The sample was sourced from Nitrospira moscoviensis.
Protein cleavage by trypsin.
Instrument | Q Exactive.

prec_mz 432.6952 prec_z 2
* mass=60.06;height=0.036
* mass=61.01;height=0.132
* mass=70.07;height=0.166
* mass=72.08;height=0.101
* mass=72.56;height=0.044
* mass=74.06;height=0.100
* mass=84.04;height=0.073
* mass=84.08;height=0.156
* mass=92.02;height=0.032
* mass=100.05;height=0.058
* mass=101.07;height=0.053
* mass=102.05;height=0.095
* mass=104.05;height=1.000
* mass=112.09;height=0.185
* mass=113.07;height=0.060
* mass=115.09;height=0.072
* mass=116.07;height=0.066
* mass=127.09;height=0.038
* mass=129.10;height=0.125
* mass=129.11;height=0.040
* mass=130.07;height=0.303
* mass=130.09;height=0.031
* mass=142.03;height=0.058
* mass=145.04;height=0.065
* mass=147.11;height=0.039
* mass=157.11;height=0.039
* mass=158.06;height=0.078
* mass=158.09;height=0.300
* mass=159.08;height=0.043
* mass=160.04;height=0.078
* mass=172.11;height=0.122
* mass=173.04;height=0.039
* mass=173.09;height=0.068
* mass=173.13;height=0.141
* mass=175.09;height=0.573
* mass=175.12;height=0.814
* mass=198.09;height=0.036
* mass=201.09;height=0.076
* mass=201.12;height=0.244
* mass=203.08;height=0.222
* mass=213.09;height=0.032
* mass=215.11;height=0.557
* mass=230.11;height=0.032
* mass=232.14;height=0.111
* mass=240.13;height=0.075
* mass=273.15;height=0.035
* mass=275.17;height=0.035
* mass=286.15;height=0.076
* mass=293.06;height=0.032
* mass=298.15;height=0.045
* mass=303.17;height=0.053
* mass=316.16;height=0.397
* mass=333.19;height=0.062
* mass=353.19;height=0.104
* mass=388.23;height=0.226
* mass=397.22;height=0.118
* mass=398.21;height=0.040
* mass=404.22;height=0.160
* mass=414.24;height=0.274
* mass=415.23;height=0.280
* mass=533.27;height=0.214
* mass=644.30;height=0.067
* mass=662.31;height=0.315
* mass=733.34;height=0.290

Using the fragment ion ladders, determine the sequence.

The 2+ precursor ion, m/z 432.6952, has neutral mass 863.376 Da.

Here is the y series, read from the C-terminus and starting from water plus a proton (19.018):
y1 175.12: +156.10 = R
y2 303.17: +128.05 = Q
y3 404.22: +101.05 = T
y4 533.27: +129.05 = E
y5 662.31: +129.04 = E
y6 733.34: +71.03 = A
Intact peptide (MH+) less the final y ion: 131.04 = M

Peptide: MAEETQR | calculated mass: 863.381 Da.

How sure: high, 99%
Labelled peaks:
  104.05 immonium M
  175.12 y1
  175.09 a2
  662.31 y5
  158.09 y1-NH3
  733.34 y6
  203.08 b2
  533.27 y4
  112.09 immonium R-NH3
  404.22 y3
  74.06 immonium T
  102.05 immonium E
  286.15 y2-NH3
  201.09 AE internal
  84.04 immonium E-H2O
  173.09 AE-CO internal
  644.30 y5-H2O
  101.07 immonium Q
  303.17 y2
  129.11 immonium R
  157.11 y1-H2O
  230.11 TQ internal